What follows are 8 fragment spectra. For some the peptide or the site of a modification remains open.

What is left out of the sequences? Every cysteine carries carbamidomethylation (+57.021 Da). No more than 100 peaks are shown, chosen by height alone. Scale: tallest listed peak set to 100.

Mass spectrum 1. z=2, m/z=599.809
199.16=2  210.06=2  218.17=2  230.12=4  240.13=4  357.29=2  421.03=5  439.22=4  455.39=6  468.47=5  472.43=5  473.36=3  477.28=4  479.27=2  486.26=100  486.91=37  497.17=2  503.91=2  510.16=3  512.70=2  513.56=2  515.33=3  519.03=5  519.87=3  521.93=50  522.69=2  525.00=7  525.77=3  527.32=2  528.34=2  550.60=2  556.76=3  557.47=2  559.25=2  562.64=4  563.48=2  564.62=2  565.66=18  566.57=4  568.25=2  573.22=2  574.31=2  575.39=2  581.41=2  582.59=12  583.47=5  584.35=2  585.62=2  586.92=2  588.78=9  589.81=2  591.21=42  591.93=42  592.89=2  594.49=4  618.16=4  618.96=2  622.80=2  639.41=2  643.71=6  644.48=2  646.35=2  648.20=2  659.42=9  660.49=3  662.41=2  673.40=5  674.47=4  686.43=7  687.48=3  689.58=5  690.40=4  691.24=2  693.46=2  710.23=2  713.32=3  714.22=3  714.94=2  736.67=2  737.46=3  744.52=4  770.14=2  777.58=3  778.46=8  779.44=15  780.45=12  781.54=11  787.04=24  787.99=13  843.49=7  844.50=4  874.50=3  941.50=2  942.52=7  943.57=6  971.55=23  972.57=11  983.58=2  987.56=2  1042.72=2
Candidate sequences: no peptide assigned

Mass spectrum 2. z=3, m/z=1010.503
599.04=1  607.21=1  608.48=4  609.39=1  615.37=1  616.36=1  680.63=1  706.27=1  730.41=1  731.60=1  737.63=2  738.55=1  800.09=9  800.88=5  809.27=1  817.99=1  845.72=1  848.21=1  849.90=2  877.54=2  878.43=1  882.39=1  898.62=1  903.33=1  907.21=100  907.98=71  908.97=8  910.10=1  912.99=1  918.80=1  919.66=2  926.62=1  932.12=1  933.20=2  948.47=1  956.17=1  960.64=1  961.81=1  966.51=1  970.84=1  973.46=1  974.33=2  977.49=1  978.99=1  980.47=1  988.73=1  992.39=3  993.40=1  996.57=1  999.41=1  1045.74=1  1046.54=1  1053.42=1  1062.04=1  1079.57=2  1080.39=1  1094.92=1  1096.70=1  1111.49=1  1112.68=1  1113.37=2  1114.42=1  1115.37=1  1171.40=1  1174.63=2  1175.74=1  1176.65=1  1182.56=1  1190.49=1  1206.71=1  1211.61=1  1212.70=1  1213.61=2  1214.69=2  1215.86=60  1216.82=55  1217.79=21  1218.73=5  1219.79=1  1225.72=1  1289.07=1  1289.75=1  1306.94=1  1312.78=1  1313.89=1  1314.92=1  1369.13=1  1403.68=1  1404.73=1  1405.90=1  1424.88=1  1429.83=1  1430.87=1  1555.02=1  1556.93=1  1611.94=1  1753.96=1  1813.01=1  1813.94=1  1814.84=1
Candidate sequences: not identified

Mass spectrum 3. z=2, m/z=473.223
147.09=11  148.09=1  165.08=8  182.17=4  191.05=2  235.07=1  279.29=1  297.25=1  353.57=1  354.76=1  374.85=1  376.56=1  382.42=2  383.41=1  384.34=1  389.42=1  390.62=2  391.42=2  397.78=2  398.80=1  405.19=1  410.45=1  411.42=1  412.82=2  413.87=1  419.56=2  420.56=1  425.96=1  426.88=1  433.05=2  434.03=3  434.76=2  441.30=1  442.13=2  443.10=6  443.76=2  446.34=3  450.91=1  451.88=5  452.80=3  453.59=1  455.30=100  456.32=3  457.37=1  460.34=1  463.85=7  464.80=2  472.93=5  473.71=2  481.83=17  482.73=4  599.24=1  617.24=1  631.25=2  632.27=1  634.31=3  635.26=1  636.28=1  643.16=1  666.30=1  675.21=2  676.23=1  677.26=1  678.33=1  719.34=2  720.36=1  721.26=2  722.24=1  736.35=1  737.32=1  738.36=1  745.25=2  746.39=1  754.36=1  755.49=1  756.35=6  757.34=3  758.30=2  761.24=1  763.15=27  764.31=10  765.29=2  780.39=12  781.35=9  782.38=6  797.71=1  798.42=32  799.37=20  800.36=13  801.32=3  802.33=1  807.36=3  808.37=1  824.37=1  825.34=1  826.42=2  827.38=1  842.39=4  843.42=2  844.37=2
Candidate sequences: no peptide assigned

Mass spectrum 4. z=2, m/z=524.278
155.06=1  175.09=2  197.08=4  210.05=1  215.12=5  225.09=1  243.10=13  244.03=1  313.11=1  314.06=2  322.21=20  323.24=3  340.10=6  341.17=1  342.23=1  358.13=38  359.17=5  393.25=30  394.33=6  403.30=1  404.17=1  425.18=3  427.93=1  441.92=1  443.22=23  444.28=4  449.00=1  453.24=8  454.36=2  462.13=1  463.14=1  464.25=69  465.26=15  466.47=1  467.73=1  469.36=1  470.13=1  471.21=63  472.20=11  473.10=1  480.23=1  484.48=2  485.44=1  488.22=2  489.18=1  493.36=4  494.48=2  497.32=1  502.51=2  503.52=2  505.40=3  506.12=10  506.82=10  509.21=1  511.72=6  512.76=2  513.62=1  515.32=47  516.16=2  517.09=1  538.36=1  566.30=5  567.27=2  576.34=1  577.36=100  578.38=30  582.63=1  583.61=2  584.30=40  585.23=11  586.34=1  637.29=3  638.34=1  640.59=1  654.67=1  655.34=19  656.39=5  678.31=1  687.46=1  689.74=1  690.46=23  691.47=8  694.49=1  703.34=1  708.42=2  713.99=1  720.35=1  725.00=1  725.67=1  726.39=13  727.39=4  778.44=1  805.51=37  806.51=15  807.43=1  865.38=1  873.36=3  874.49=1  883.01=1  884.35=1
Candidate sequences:
- SRPRSAAM(ox)R - low, 40%
- something else - low, 60%
Fragment annotation: 175.09 y1 | 322.21 y2 | 393.25 y3 | 464.25 y4 | 584.30 b5 | 655.34 b6 | 726.39 b7 | 873.36 b8 | 566.30 b5-H2O | 637.29 b6-H2O | 515.32 parent-H2O^2+ | 394.33 y3 iso1 | 465.26 y4 iso1 | 585.23 b5 iso1 | 656.39 b6 iso1 | 727.39 b7 iso1 | 874.49 b8 iso1

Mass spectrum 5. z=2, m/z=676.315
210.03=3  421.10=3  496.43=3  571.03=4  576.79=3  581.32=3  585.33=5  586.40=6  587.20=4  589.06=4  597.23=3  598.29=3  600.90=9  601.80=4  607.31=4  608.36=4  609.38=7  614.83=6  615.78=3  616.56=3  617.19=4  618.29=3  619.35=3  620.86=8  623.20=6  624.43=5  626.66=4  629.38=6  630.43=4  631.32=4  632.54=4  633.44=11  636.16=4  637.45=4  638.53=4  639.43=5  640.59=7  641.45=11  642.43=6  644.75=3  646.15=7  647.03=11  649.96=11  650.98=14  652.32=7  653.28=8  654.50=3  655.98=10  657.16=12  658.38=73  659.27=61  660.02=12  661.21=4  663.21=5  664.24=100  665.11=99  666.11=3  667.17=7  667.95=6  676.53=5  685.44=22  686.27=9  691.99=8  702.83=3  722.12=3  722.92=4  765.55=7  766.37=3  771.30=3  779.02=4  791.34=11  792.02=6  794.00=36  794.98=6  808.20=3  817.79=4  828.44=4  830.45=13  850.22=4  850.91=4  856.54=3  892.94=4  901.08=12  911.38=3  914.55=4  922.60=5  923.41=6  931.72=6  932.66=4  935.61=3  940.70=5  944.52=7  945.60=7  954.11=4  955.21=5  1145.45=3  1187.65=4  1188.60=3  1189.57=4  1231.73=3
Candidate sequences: none found

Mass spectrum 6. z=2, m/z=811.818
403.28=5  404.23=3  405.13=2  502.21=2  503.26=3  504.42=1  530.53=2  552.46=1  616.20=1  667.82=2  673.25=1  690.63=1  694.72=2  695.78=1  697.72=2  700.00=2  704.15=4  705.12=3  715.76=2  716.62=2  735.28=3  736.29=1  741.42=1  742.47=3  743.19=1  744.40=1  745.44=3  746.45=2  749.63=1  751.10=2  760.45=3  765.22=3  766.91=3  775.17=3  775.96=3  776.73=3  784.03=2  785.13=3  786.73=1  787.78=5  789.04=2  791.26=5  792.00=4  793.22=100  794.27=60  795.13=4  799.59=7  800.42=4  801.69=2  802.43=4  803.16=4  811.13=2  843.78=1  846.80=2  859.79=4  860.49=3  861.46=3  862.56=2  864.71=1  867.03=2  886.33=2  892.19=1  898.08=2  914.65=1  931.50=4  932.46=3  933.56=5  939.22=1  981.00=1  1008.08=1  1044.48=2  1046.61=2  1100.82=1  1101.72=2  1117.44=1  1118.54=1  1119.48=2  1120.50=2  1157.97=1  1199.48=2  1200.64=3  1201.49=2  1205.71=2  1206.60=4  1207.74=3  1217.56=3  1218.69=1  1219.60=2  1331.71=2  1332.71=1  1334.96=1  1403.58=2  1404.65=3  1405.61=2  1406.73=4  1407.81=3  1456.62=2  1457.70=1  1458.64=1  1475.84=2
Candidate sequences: unidentified

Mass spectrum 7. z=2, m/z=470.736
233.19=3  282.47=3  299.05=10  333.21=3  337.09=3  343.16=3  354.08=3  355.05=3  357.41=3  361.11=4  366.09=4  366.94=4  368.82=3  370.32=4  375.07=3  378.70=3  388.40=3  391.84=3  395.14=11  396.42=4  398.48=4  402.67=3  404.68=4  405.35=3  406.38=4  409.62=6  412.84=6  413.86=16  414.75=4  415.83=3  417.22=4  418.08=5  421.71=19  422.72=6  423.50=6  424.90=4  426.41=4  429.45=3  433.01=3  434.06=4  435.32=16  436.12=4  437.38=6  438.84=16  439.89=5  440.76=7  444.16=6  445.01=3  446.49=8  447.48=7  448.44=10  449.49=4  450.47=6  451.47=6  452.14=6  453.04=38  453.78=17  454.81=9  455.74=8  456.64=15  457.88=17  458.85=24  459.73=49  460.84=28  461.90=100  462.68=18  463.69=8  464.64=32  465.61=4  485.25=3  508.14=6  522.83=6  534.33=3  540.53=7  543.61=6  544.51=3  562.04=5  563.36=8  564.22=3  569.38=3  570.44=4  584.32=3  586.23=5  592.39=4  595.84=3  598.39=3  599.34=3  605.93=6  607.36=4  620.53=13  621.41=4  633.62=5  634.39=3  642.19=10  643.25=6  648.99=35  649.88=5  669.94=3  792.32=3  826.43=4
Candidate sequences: none found

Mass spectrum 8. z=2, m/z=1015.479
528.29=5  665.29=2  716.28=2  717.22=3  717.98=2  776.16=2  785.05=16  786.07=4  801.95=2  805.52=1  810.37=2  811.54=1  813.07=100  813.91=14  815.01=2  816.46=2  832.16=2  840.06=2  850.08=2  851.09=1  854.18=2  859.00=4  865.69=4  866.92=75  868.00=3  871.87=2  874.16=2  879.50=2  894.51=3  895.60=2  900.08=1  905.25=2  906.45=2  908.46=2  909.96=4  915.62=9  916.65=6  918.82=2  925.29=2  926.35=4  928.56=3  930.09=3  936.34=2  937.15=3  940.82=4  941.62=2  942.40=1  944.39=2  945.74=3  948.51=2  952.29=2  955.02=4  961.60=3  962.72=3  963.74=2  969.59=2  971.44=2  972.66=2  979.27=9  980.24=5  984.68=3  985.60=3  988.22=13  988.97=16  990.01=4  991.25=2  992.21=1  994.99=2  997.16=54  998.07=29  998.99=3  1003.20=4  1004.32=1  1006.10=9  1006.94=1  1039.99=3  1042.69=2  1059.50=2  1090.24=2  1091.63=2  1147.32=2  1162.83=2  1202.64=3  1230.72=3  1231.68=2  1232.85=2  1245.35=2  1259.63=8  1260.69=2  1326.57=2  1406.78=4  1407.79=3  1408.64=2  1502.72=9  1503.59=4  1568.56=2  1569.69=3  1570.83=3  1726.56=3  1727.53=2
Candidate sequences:
- SLMEYFGCYTLHPNLGK - fairly high, 90%
Molecular formula: C92H136N22O26S2
Explained intensity: 14%
Fragment annotation: 528.29 y5 | 665.29 y6 | 879.50 y8 | 1202.64 y10 | 1259.63 y11 | 1406.78 y12 | 1569.69 y13 | 850.08 y14^2+ | 915.62 y15^2+ | 988.22 b8 | 1502.72 b12 | 1006.10 parent-H2O^2+ | 1260.69 y11 iso1 | 1407.79 y12 iso1 | 1503.59 b12 iso1 | 1570.83 y13 iso1

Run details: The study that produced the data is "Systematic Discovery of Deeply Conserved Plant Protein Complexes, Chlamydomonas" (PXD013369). Source species: Chlamydomonas reinhardtii. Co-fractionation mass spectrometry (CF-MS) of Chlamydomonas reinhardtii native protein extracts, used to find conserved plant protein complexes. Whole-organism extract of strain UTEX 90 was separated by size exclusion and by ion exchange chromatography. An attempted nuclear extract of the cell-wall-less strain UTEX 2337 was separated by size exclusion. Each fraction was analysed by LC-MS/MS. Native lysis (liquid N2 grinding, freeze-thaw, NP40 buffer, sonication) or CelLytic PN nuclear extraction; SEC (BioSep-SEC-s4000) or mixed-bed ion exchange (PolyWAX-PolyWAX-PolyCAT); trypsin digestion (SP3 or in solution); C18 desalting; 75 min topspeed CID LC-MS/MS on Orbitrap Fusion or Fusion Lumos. Proteolysis: trypsin. Fragment m/z values are accurate only to about 0.5.